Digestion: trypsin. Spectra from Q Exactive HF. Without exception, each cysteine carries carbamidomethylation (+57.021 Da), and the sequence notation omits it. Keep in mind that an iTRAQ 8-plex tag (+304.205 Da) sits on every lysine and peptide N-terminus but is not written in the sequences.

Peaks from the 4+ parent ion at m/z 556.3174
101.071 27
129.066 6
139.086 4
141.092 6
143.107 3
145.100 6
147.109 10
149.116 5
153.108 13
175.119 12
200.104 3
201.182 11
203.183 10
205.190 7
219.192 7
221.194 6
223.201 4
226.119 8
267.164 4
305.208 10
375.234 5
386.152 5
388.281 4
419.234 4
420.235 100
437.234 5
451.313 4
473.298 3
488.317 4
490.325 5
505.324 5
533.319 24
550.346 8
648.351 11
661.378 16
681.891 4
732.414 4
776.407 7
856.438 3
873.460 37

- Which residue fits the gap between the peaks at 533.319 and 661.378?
  The difference is 128.059, which corresponds to glutamine (Q), residue mass 128.059.

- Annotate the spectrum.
  175.119 = y1, 375.234 = y3, 488.317 = y4, 648.351 = y5, 776.407 = y6, 873.460 = y7, 437.234 = y7++, 681.891 = y9++, 420.235 = b1, 533.319 = b2, 661.378 = b3, 732.414 = b4, 856.438 = y7-NH3, 505.324 = a2, 200.104 = int(QA), 226.119 = int(PQ), 490.325 = int(GK), 101.071 = imm. Q

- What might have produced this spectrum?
  DIQAQGKPQCLSLR
Probability: 0.99

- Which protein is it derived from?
  Elongator complex protein 1 (ELP1, A0A452G121), residues 14 to 27; number of other genes with the same peptide: 1.